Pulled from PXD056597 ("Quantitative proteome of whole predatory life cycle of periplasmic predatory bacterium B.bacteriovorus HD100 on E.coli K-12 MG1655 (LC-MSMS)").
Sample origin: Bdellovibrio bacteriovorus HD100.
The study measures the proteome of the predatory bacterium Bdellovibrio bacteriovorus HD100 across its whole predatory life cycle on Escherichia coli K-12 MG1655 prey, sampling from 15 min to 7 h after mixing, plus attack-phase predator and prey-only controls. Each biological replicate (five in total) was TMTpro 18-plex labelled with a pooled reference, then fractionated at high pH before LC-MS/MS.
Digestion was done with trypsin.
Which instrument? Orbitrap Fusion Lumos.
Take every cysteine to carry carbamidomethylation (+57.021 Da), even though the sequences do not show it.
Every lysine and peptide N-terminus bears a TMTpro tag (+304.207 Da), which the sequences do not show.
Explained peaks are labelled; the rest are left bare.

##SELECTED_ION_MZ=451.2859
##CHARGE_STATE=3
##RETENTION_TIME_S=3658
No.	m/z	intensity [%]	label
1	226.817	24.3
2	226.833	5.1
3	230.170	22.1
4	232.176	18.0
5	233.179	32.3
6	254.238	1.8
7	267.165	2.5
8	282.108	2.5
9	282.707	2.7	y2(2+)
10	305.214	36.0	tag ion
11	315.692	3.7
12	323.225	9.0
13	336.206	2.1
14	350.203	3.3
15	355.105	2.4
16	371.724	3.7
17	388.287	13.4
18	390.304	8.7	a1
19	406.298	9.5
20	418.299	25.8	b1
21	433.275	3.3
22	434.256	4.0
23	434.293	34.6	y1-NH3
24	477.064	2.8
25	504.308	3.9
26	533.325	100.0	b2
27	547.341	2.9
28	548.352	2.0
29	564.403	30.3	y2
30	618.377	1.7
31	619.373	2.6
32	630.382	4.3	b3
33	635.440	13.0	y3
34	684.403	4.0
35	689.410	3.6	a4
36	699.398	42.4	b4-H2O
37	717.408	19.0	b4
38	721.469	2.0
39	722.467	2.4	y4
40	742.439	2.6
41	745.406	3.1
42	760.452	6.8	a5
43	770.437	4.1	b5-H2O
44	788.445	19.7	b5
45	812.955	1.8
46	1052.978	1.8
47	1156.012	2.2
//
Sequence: IDPSAIK [almost certain, 99%]
Elemental formula: C49[13C]14H108N10[15N]4O17; Monoisotopic mass: 1350.8368 Da; Matched intensity: 64%; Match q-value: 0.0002; Measured neutral mass: 1350.836 Da; Stretches of unproven order: I6-K7